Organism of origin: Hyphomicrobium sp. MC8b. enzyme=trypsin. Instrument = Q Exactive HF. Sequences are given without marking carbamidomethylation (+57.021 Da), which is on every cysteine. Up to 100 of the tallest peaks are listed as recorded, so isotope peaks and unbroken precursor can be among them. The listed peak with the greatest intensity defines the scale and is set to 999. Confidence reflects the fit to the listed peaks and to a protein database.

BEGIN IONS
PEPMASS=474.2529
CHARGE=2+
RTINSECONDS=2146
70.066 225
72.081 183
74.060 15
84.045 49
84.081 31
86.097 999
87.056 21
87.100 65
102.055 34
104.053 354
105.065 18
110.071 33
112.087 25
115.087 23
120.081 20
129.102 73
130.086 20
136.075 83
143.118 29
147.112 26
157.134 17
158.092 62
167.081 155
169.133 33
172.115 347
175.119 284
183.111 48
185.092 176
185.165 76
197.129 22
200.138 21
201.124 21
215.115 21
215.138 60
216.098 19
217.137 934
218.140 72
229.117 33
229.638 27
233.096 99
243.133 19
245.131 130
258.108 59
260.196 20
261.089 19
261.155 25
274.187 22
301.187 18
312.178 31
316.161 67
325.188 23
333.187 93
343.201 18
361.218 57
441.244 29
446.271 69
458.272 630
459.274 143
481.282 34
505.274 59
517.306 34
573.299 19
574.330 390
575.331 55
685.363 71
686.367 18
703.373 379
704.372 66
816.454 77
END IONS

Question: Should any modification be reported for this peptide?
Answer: None.

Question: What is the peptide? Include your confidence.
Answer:
  MLEGAITGR [confident, 99%]

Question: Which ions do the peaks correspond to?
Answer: y1+ +R 175.119; y3+ +TG 333.187; y4+ +I 446.271; y5+ +A 517.306; y6+ +G 574.330; y7+ +E 703.373; y8+ +L 816.454; b2+ +ML 245.131; y1-NH3+ 158.092; y2-NH3+ 215.115; y3-NH3+ 316.161; y7-H2O+ 685.363; a2+ 217.137; internal IT-H2O 197.129; internal IT 215.138; internal LE 243.133; internal EGA 258.108; imm(T) 74.060; imm(E-H2O) 84.045; imm(L/I) 86.097; imm(E) 102.055; imm(M) 104.053; imm(R-NH3) 112.087; imm(L/I) isotope 87.100; a2+ isotope 218.140; y6+ isotope 575.331; y7-H2O+ isotope 686.367; y7+ isotope 704.372

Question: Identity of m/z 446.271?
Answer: The ion y4+ accounts for m/z 446.271: the last 4 residues (ITGR), charge 1+.

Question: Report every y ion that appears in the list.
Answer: y1, y3, y4, y5, y6, y7 and y8.